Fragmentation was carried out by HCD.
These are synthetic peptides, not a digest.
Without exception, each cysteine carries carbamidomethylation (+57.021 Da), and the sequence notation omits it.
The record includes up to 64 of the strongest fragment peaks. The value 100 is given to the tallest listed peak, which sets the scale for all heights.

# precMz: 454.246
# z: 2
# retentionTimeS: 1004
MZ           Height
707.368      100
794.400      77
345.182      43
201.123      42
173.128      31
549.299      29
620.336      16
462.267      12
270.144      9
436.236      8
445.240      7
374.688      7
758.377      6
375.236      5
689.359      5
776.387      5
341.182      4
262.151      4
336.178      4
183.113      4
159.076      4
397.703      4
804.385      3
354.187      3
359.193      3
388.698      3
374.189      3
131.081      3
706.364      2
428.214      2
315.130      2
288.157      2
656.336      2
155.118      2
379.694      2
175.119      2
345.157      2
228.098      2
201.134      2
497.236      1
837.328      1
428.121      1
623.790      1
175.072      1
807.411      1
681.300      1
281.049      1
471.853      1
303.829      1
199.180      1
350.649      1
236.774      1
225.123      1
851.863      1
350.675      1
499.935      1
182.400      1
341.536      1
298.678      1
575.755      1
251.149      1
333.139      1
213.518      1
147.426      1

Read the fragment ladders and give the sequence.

The neutral mass of the precursor (m/z 454.246, 2+) is 906.477 Da.

y series, C-terminal residue first, counted from water plus a proton (19.018):
y1 175.119: +156.101 = R
y2 262.151: +87.032 = S
y3 375.236: +113.085 = L/I
y4 462.267: +87.031 = S
y5 549.299: +87.032 = S
y6 620.336: +71.037 = A
y7 707.368: +87.032 = S
y8 794.400: +87.032 = S
Going from the last y ion to the whole peptide (MH+): 113.08 = L/I

Here is the b series, read from the N-terminus and starting from a proton (1.007):
b2 201.123: +200.116 = possibly L/I + S, or T + V
b3 288.157: +87.034 = S
b4 359.193: +71.036 = A

The peptide that matches is ISSASSLSR, with a calculated mass of 906.477 Da. The ladders do not distinguish L from I.

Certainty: 99%
Identified fragments: y1+ 175.119, y2+ 262.151, y3+ 375.236, y4+ 462.267, y5+ 549.299, y6+ 620.336, y7+ 707.368, y7++ 354.187, y8+ 794.400, y8++ 397.703, b2+ 201.123, b3+ 288.157, b4+ 359.193, y7-H2O+ 689.359, y7-H2O++ 345.182, y8-H2O+ 776.387, y8-H2O++ 388.698, b2-H2O+ 183.113, b3-H2O+ 270.144, b4-H2O+ 341.182, b5-H2O+ 428.214, a2+ 173.128, p-H2O++ 445.240, int SA-CO 131.081, int SA 159.076, int SS 175.072, int SSAS 333.139